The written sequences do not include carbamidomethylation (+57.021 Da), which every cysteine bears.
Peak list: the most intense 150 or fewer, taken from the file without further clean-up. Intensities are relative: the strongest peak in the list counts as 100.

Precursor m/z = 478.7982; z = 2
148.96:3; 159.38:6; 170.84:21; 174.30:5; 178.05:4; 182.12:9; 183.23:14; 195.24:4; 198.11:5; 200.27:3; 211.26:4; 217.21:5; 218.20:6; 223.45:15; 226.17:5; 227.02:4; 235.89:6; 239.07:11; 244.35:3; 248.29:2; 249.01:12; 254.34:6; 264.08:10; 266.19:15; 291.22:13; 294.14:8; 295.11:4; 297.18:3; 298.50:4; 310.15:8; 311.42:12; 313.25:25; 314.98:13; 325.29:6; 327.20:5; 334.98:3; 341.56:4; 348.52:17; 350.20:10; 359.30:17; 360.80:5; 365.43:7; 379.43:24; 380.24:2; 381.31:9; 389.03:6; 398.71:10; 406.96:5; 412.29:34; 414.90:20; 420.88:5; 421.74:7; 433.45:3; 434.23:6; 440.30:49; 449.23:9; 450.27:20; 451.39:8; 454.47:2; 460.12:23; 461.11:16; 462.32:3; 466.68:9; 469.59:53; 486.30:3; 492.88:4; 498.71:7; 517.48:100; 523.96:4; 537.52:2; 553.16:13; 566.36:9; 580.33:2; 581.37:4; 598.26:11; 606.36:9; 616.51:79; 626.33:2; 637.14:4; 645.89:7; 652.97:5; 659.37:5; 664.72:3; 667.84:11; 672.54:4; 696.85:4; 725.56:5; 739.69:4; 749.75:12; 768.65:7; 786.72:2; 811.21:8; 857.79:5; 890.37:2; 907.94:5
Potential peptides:
#1 VAGLVGTIAR - confident, 99%
Molecular formula: C42H77N13O12
Calculated monoisotopic mass: 955.5815 Da
What each peak is: a3 = 200.27; a4 = 313.25; y3 = 359.30; b5 = 440.30; y4 = 460.12; prec-18^2+ = 469.59; y5 = 517.48; b7-18 = 580.33; b7 = 598.26; y6 = 616.51

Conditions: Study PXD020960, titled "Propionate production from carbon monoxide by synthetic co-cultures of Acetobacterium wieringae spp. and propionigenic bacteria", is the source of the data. Species in the dataset: Acetobacterium wieringae and Anaerotignum neopropionicum DSM 3847. Proteins were subjected to digestion with trypsin. Acquisition details: instrument LTQ Orbitrap, fragmentation CID. Low-resolution MS/MS; allow 0.5 m/z on fragment masses.